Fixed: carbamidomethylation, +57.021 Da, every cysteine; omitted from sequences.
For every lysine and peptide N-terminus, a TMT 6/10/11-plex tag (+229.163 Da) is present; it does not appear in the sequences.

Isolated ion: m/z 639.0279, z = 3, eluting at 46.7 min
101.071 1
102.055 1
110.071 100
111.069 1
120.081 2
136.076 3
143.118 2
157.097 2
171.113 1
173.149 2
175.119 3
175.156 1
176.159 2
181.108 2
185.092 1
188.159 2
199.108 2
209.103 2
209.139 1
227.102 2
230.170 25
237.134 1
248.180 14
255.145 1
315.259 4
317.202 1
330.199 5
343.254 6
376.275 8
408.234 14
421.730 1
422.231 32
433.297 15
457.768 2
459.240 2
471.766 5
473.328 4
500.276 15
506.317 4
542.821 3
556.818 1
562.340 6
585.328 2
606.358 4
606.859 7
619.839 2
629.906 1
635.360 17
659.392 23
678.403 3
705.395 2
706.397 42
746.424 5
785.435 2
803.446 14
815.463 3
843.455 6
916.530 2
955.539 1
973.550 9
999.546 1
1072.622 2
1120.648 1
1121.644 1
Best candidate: IYEAHVGIGSPEGK [99%]
Modified residues: only the fixed ones | Elemental formula: C81[13C]8H141N19[15N]2O25 | Monoisotopic mass: 1914.0617 Da | Mass error: +0.1 ppm | Intensity explained: 84% | Backbone bonds with an ion: 13 of 13 | Source protein: 1,4-alpha-glucan branching enzyme (GBE1, I3JE20) | Location: 212-225 | Species: Oreochromis niloticus | Observed mass: 1914.062 Da | Residues whose order the peaks leave open: none
Assigned peaks:
imm. E	102.055
imm. H	110.071
imm. Y	136.076
GI-CO internal	143.118
VG internal	157.097
GI internal	171.113
AH-CO internal	181.108
SP internal	185.092
PE-CO internal	199.108
AH internal	209.103
HV-CO internal	209.139
PE internal	227.102
cleaved tag	230.170
HV internal	237.134
a1	315.259
y4 2+	330.199
b1	343.254
y1	376.275
b5 2+	422.231
y2	433.297
b6 2+	471.766
b7 2+	500.276
b2	506.317
b8 2+	556.818
y3	562.340
b9 2+	585.328
b10-H2O 2+	619.839
b3	635.360
y4	659.392
a4	678.403
b4	706.397
y5	746.424
y6-H2O	785.435
y6	803.446
a5	815.463
b5	843.455
y7	916.530
y8-H2O	955.539
y8	973.550
b7	999.546
y9	1072.622

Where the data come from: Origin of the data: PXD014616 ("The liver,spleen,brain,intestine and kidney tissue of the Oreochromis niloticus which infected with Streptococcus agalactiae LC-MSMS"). The sample was obtained from Oreochromis niloticus niloticus. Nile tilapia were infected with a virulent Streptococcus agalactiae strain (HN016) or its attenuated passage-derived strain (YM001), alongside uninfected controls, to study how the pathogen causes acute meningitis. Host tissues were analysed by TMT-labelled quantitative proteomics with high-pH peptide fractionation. Digestion enzyme: trypsin. These are HCD spectra acquired on Q Exactive.